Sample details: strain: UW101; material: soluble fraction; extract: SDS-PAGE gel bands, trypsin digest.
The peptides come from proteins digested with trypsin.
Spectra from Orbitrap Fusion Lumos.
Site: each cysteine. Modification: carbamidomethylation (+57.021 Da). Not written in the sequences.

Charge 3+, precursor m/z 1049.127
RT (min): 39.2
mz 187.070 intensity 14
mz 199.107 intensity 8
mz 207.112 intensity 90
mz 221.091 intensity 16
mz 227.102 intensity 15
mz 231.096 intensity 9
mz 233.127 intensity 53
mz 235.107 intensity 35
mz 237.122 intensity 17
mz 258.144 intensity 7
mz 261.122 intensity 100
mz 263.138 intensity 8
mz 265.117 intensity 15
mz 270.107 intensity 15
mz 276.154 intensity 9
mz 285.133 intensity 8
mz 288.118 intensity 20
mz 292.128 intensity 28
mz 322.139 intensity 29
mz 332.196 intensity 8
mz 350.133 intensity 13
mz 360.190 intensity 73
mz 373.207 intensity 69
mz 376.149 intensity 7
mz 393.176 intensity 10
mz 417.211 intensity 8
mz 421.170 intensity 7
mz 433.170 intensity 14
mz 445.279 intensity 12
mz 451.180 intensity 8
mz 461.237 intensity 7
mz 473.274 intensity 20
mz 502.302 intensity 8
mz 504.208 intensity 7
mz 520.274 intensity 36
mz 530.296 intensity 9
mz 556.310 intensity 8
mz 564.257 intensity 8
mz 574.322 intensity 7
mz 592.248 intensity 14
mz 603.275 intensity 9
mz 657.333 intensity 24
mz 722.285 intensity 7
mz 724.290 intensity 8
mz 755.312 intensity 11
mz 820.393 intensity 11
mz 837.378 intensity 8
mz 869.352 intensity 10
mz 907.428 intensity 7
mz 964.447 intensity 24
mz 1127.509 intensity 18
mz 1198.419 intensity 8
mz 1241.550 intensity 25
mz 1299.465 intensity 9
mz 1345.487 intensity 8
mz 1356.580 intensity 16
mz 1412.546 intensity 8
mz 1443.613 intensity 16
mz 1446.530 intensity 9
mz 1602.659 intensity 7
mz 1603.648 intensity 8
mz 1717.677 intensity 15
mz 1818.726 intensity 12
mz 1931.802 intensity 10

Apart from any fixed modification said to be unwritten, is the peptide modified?
Yes. Modification entry: deamidation on N17.

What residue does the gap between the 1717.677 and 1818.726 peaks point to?
The gap equals 101.049 and corresponds to threonine (T), which has a residue mass of 101.048.

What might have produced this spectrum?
{"AYGETYGLPYVLTNCSN[Deamidated]NYGSYHFPEK": "90%", "AYGETYGLPYVLTNCSNN[Deamidated]YGSYHFPEK": "10%"}
The peaks do not settle the modification site.

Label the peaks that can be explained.
  261.122 int(PY)
  207.112 a2
  360.190 int(PYV)
  373.207 y3
  233.127 int(PY-CO)
  520.274 y4
  235.107 b2
  322.139 int(TYG)
  292.128 b3
  1241.550 y10
  657.333 y5
  964.447 y8
  288.118 int(GET)
  473.274 int(LPYV)
  1127.509 y9
  237.122 int(TY-CO)
  221.091 int(YG)
  1356.580 y11
  1443.613 y12
  1717.677 y14
  270.107 int(GET-H2O)
  227.102 int(PE)
  265.117 int(TY)
  187.070 int(GE)
  350.133 int(YGE)
  1818.726 y15
  820.393 y6
  393.176 a4
  1931.802 y16
  276.154 y2
  231.096 int(ET)
  837.378 b8-H2O
  285.133 int(HF)
  451.180 int(YGET)
  263.138 int(YV)
  724.290 b7-H2O
  1603.648 y13
  199.107 int(PE-CO)
  564.257 y9^2+
  504.208 b5-H2O
  258.144 y2-H2O
  907.428 y7
  574.322 int(PYVLT)
  421.170 b4

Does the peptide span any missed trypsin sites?
Count: 0.

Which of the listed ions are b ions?
b2, b3 and b4.

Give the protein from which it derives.
dTDP-glucose 4,6-dehydratase (Fjoh_0354, A5FN32), residues 169 to 195.